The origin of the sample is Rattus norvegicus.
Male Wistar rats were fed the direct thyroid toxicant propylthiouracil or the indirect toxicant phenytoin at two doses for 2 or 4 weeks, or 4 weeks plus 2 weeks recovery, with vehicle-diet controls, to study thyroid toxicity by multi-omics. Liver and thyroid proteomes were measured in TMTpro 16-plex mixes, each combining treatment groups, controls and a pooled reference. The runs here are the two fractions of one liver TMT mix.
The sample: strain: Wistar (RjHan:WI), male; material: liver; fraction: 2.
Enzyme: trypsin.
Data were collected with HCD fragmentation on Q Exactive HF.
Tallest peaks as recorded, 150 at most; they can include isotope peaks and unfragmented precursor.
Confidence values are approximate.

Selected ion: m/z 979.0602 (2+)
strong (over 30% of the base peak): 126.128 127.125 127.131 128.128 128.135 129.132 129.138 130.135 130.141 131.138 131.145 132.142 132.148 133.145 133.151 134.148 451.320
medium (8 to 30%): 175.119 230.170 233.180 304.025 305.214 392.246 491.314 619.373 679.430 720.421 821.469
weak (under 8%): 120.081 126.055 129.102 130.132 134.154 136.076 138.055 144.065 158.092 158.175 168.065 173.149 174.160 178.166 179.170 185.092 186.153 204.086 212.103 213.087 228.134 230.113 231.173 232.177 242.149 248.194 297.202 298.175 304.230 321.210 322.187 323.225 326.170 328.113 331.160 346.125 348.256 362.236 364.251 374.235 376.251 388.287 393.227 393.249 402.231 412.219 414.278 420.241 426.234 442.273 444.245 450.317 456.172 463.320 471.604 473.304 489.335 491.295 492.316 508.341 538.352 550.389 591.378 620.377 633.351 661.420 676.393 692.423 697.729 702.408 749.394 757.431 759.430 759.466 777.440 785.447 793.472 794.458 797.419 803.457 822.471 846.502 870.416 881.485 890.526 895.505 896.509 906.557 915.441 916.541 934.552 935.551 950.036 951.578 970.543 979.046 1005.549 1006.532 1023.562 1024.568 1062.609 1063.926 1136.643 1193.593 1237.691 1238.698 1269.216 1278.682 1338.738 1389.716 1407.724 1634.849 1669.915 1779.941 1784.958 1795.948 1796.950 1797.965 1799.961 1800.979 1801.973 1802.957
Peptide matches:
1. (tmtpro)-SVQTTLQTDEVK(tmtpro) (prob. 0.99)
Formula: C72[13C]14H147N17[15N]4O29
Monoisotopic mass: 1956.1025 Da
Precursor error: +1.7 ppm
Stretches of unproven order: none
Annotation:
reporter: 126.13
reporter: 127.13
reporter: 127.13
reporter: 128.13
reporter: 128.14
reporter: 129.13
reporter: 129.14
reporter: 130.13
reporter: 130.14
reporter: 130.14
reporter: 131.14
reporter: 131.15
reporter: 132.14
reporter: 132.15
reporter: 133.15
reporter: 133.15
reporter: 134.15
reporter: 134.15
int QT-18: 212.10
int VQ: 228.13
int QT: 230.11
int LQ: 242.15
cleaved tag: 305.21
int TDE-18: 328.11
int QTT: 331.16
int TDE: 346.13
a1: 364.25
b1: 392.25
b1+i: 393.25
int QTTL: 444.25
y1: 451.32
a2: 463.32
b2-18: 473.30
b2: 491.31
b2+i: 492.32
y2: 550.39
a3: 591.38
b3: 619.37
b3+i: 620.38
y3-18: 661.42
y3: 679.43
a4: 692.42
b4-18: 702.41
b4: 720.42
a5: 793.47
y4: 794.46
b5-18: 803.46
b5: 821.47
b5+i: 822.47
y5: 895.51
y5+i: 896.51
a6: 906.56
b6-18: 916.54
b6: 934.55
b6+i: 935.55
parent-17^2: 970.54
y6-18: 1005.55
y6-17: 1006.53
y6: 1023.56
y6+i: 1024.57
b7: 1062.61
y7: 1136.64
y8: 1237.69
y8+i: 1238.70
b9: 1278.68
y9: 1338.74
b10-18: 1389.72
b10: 1407.72